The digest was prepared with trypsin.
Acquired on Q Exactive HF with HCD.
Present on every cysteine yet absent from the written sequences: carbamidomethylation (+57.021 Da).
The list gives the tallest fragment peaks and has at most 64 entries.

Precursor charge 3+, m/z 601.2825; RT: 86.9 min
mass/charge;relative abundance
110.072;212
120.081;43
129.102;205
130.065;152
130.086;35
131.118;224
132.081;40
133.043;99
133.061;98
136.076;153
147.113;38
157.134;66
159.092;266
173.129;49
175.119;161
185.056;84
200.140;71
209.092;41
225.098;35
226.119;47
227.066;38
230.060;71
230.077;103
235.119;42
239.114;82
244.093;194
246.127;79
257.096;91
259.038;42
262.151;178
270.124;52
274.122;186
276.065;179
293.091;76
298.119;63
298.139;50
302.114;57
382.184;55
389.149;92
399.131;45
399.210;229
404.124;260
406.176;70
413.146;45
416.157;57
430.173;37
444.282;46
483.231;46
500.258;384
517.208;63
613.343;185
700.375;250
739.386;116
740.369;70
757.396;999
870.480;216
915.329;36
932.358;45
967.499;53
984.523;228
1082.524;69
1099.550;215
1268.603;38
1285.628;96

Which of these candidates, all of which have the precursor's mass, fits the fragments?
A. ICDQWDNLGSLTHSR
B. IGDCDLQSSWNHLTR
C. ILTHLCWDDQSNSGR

A fits best.

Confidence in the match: 99%
Fragment assignments: 110.072 [imm H], 133.043 [imm C(cam)], 159.092 [imm W], 175.119 [y1], 225.098 [int(HS)], 230.077 [int(DN)], 239.114 [int(TH)], 244.093 [int(DQ)], 246.127 [a2], 262.151 [y2], 274.122 [b2], 276.065 [int(CD)], 302.114 [int(WD)], 382.184 [y3-17], 389.149 [b3], 399.210 [y3], 404.124 [int(CDQ)], 416.157 [int(WDN)], 430.173 [int(DQW)], 483.231 [y4-17], 500.258 [y4], 517.208 [b4], 613.343 [y5], 700.375 [y6], 739.386 [y7-18], 740.369 [y7-17], 757.396 [y7], 870.480 [y8], 915.329 [b7-17], 932.358 [b7], 967.499 [y9-17], 984.523 [y9], 1082.524 [y10-17], 1099.550 [y10], 1268.603 [y11-17], 1285.628 [y11]